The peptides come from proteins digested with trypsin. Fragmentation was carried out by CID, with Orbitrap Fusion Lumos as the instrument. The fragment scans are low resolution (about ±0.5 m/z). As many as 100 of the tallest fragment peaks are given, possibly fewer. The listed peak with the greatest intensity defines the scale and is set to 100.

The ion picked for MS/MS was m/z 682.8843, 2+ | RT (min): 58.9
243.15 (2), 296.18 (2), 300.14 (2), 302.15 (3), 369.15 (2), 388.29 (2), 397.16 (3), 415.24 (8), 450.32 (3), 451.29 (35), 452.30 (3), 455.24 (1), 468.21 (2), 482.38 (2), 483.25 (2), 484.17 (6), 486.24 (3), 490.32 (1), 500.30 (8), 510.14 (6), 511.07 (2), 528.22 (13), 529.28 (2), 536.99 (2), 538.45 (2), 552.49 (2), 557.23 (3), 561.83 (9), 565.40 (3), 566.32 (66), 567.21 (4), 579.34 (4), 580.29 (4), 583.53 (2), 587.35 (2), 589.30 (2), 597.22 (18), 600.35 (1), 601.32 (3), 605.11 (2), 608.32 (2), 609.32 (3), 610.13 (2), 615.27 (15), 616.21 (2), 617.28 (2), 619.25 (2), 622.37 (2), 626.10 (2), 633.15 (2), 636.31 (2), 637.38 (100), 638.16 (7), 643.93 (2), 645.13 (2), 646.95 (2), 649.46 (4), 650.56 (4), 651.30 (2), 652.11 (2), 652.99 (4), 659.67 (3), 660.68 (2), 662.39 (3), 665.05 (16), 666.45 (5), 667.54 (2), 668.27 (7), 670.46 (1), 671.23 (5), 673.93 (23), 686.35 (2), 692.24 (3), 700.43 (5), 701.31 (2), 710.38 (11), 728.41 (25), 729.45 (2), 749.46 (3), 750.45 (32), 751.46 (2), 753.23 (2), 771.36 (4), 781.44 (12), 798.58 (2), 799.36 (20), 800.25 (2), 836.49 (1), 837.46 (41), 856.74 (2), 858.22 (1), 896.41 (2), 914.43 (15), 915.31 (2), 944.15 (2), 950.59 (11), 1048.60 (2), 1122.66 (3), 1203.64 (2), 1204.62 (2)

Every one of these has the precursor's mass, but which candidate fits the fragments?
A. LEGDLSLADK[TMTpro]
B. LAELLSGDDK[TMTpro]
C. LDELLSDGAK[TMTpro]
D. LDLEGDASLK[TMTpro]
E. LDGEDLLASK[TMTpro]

Answer A: LEGDLSLADK[TMTpro]. In terms of matched b and y ions, the counts are 17 for A, 5 for B, 6 for C, 6 for D and 7 for E.

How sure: very high, 99%
Labelled peaks: 243.15 b2, 397.16 b4-H2O, 415.24 b4, 451.29 y1, 452.30 y1 iso1, 500.30 a5, 528.22 b5, 529.28 b5 iso1, 561.83 y8++, 566.32 y2, 567.21 y2 iso1, 597.22 b6-H2O, 615.27 b6, 616.21 b6 iso1, 637.38 y3, 673.93 parent-H2O++, 710.38 b7-H2O, 728.41 b7, 729.45 b7 iso1, 750.45 y4, 751.46 y4 iso1, 771.36 a8, 781.44 b8-H2O, 799.36 b8, 800.25 b8 iso1, 837.46 y5, 896.41 b9-H2O, 914.43 b9, 915.31 b9 iso1, 950.59 y6, 1122.66 y8